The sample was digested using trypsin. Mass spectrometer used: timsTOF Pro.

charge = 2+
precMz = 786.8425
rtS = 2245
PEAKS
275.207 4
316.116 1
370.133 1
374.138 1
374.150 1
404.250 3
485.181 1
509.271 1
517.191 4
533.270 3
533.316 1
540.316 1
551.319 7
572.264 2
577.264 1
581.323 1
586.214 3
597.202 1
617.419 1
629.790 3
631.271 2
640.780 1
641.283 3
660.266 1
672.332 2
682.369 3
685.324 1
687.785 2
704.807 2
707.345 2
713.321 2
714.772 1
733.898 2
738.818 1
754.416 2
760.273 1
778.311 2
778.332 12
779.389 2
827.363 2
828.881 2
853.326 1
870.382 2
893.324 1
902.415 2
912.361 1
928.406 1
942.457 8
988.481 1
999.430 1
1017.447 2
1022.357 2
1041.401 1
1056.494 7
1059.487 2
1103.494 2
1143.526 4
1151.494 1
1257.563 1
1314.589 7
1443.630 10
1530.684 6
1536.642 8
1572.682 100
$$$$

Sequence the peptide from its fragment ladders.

Precursor (2+) at m/z 786.8425: neutral mass 1571.670 Da.

Starting from water plus a proton (19.018), the y series reads from the C-terminus:
y2 275.207: +256.189 = maybe K + K
y3 404.250: +129.043 = E
y4 551.319: +147.069 = F
y(n) 942.457: +391.138 = a gap that this step does not resolve
y(n) 1056.494: +114.037 = N
y(n) 1143.526: +87.032 = S
y(n) 1257.563: +114.037 = N
y(n) 1314.589: +57.026 = G
y(n) 1443.630: +129.041 = E
Taking the last y ion from MH+ leaves 129.05 = maybe E

b series (read from the N-terminus; start 1.007, a proton):
b(n) 316.116: +315.109 = perhaps E + W (order unknown)
b(n) 517.191: +201.075 = perhaps N + S (order unknown)
b(n) 778.311: +261.120 = perhaps F + N (order unknown)
b(n) 893.324: +115.013 = D
b(n) 1022.357: +129.033 = E

Joining the ladders at b 778.311 and y 942.457: 147.08 = F

Together the steps give <129.05>EGNSNFDEFE<256.189>, with each open stretch written as its mass.

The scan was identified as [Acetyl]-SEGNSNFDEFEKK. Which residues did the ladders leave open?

[Acetyl]-S weighs 129.043, for the gap of 129.05.
KK weighs 256.190, for the gap of 256.189.
Whole peptide: calculated 1571.674 Da, measured 1571.670.

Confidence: firm
Ions assigned: 275.207 (y2), 316.116 (b3), 404.250 (y3), 517.191 (b5), 533.316 (y4-H2O), 551.319 (y4), 572.264 (y9++), 713.321 (y12-H2O++), 778.311 (b7), 778.332 (p-NH3++), 893.324 (b8), 942.457 (y7), 1022.357 (b9), 1056.494 (y8), 1143.526 (y9), 1257.563 (y10), 1314.589 (y11), 1443.630 (y12), 1572.682 (p)